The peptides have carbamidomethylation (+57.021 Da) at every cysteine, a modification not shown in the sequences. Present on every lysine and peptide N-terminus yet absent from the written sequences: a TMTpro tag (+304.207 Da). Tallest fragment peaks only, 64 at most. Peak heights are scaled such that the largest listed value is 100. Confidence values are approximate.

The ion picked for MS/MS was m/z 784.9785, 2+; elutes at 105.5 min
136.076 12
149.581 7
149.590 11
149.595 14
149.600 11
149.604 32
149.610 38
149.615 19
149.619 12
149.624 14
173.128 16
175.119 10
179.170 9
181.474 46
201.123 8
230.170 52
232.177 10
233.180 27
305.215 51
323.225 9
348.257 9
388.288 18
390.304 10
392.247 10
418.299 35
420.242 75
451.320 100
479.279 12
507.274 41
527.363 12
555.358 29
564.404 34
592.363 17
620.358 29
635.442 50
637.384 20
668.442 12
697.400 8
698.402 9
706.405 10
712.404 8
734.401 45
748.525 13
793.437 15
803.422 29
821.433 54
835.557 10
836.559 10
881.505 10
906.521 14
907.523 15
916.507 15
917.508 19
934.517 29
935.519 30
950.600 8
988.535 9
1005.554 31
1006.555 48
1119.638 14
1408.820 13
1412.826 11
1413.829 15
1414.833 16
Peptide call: DSLNSIALK - high
Explained intensity: 54%; Bonds covered: 8 of 8; Measured neutral mass: 1567.942 Da
Fragment ions: y1 +K = 451.320, y2 +L = 564.404, y3 +A = 635.442, y4 +I = 748.525, y5 +S = 835.557, b1 +D = 420.242, b2 +S = 507.274, b3 +L = 620.358, b4 +N = 734.401, b5 +S = 821.433, b6 +I = 934.517, b7 +A = 1005.554, b5-18 = 803.422, b6-18 = 916.507, b7-17 = 988.535, a1 = 392.247, a2 = 479.279, a3 = 592.363, a4 = 706.405, a5 = 793.437, a6 = 906.521, internal SL-28 = 173.128, internal SL = 201.123, cleaved tag = 305.215, y5 isotope = 836.559, a6 isotope = 907.523, b6 isotope = 935.519

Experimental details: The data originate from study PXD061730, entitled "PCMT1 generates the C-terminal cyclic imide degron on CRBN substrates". The study covers Homo sapiens and Mus musculus. Recorded for this sample: run type: fraction series; material: hippocampus; tmt channels: wild type and Crbn knockout mice (4 each); fraction: 14. Peptides were produced with trypsin as the protease. Instrument used: Orbitrap Eclipse. Fragmentation used: HCD.